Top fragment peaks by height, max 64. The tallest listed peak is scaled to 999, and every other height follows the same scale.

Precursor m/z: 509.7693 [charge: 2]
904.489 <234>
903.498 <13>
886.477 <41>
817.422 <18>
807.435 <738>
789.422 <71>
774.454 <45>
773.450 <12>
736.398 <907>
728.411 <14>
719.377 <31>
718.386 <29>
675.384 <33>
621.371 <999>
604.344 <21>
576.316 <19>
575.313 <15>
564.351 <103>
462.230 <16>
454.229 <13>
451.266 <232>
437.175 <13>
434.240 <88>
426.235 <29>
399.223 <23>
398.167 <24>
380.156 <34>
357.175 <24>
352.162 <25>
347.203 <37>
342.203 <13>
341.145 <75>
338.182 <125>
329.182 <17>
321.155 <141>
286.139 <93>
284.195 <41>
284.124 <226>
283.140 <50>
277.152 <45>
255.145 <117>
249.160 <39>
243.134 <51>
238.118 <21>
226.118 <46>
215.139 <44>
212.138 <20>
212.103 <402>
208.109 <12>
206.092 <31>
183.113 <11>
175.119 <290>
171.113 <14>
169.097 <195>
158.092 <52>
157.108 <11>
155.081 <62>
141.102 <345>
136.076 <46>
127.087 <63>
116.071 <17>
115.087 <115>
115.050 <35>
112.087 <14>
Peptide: GGPADGILYR
Match confidence: almost certain
Also possible: none in contention
Mods: none; Elemental formula: C45H71N13O14; Precursor mass error: -0.3 ppm; Intensity explained: 91%; Cleavages seen: 8 of 9; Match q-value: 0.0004; Residues the ladder does not order: none
Peak assignments: 175.119 y1, 338.182 y2, 451.266 y3, 564.351 y4, 621.371 y5, 736.398 y6, 807.435 y7, 904.489 y8, 115.050 b2, 212.103 b3, 283.140 b4, 398.167 b5, 157.108 y1-18, 158.092 y1-17, 321.155 y2-17, 434.240 y3-17, 604.344 y5-17, 718.386 y6-18, 719.377 y6-17, 789.422 y7-18, 886.477 y8-18, 380.156 b5-18, 437.175 b6-18, 255.145 a4, 127.087 internal GP-28, 141.102 internal PA-28, 155.081 internal GP, 169.097 internal PA, 171.113 internal GI, 226.118 internal GPA, 249.160 internal LY-28, 277.152 internal LY, 284.124 internal PAD, 284.195 internal GIL, 286.139 internal DGI, 341.145 internal GPAD, 357.175 internal ADGI, 399.223 internal DGIL, 454.229 internal PADGI, 112.087 imm R-17, 136.076 imm Y

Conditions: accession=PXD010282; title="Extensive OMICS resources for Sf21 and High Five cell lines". Organisms in this study: Spodoptera frugiperda and Trichoplusia ni. Conditions of this sample: strain: Sf21; material: cells; extract: tryptic peptides, high pH reversed-phase prefractionated; method: MaxQuant Andromeda peak list, HCD FTMS. The protease here was trypsin. These are deconvoluted peaks, so an ion of higher charge, the precursor included, can appear at its 1+ m/z.